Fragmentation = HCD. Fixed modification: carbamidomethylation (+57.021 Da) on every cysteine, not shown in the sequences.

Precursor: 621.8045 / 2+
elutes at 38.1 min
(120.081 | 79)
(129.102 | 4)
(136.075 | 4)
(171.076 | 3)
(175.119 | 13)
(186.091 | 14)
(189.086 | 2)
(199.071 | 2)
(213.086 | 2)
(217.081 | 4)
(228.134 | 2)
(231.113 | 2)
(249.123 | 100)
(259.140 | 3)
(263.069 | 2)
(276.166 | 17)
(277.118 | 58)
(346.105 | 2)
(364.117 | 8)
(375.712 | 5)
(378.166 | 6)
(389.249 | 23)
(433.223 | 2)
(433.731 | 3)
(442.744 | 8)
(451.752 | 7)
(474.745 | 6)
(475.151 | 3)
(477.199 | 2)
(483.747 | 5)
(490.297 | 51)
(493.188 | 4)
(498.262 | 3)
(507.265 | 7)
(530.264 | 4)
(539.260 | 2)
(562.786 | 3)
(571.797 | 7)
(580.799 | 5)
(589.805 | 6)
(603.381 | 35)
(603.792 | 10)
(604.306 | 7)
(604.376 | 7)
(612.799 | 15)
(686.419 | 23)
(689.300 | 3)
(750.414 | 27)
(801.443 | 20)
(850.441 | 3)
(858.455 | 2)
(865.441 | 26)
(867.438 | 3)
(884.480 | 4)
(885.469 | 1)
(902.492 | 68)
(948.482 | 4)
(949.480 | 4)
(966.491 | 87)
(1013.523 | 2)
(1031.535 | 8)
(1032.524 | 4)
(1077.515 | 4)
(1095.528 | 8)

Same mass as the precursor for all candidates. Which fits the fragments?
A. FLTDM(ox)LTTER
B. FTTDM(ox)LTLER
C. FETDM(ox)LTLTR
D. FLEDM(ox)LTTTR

C

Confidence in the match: 99%
Peak identities: {"120.08": "imm F", "175.12": "y1", "189.09": "int(TD-CO)", "199.07": "int(TD-H2O)", "217.08": "int(TD)", "249.12": "a2", "259.14": "y2-NH3", "263.07": "int(DM(ox))", "276.17": "y2", "277.12": "b2", "346.11": "int(TDM(ox)-H2O)", "364.12": "int(TDM(ox))", "375.71": "y6^2+", "378.17": "b3", "389.25": "y3", "433.22": "y7^2+", "451.75": "y8-CH4SO^2+", "474.75": "y8-H2O^2+", "477.20": "int(TDM(ox)L)", "483.75": "y8^2+", "490.30": "y4", "493.19": "b4", "539.26": "y9-H2O^2+", "589.81": "precursor-CH4SO^2+", "603.38": "y5", "612.80": "precursor-H2O^2+", "686.42": "y6-CH4SO", "750.41": "y6", "801.44": "y7-CH4SO", "865.44": "y7", "902.49": "y8-CH4SO", "948.48": "y8-H2O", "949.48": "y8-H2O isotope", "966.49": "y8", "1031.54": "y9-CH4SO", "1077.52": "y9-H2O", "1095.53": "y9"}